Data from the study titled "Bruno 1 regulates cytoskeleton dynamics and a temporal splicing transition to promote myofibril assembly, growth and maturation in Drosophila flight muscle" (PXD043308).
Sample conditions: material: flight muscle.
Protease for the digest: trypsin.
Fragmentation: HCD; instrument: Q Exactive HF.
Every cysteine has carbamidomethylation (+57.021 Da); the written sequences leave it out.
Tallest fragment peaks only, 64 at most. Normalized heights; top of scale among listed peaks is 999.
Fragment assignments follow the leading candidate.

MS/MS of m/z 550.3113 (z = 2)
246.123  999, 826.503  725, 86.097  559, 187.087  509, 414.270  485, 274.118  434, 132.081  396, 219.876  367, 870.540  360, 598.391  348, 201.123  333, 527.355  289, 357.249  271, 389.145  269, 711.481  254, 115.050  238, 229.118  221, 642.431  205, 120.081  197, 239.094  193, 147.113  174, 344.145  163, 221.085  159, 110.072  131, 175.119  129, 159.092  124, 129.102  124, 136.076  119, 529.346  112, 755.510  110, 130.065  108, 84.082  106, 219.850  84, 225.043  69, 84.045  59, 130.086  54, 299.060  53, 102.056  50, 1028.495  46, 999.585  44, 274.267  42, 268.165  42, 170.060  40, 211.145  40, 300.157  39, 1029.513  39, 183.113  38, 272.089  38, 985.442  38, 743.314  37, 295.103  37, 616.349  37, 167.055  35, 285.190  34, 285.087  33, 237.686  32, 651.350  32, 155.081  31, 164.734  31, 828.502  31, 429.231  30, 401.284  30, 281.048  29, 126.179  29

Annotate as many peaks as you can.
147.113 y1 | 357.249 y3 | 414.270 y4 | 527.355 y5 | 598.391 y6 | 711.481 y7 | 826.503 y8 | 274.118 b2 | 389.145 b3 | 129.102 y1-H2O | 130.086 y1-NH3 | 246.123 a2 | 155.081 int. GP | 201.123 int. DL-CO | 211.145 int. PL | 229.118 int. DL | 268.165 int. LGP | 300.157 int. DLA | 84.082 imm. K-NH3 | 86.097 imm. L/I | 159.092 imm. W

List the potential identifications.
SWDLALGPLK (99%)

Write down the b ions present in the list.
b2 and b3.

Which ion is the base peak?
That's a2 at m/z 246.123, in other words the first 2 residues (SW), charge 1+, minus CO.